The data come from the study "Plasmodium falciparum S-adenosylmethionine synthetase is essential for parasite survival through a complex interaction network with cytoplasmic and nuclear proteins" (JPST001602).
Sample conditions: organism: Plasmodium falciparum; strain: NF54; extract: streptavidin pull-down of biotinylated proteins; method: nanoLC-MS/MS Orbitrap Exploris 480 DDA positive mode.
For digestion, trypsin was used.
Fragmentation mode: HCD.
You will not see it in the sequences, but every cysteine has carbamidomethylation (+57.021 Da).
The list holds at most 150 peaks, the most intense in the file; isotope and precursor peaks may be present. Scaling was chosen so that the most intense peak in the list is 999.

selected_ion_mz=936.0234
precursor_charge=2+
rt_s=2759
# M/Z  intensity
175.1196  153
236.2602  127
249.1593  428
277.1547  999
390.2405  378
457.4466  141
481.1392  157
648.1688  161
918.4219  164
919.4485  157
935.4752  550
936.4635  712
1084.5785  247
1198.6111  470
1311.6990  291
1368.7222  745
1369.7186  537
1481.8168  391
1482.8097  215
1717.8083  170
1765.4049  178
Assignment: IYLLGLNYDEYILLR
Chance of being right: 99%
Next best: none
Formula: C90H139N19O24 | Calculated monoisotopic mass: 1870.0240 Da | Matched intensity: 66% | Order not fixed by the main ion series: I1-Y2, Y8-L14
Fragment matches: b2 277.15, y11 1368.72, y11 M+1 1369.72, y9 1198.61, a2 249.16, y12 1481.82, b3 390.24, y10 1311.70, y8 1084.58, y12 M+1 1482.81, y1 175.12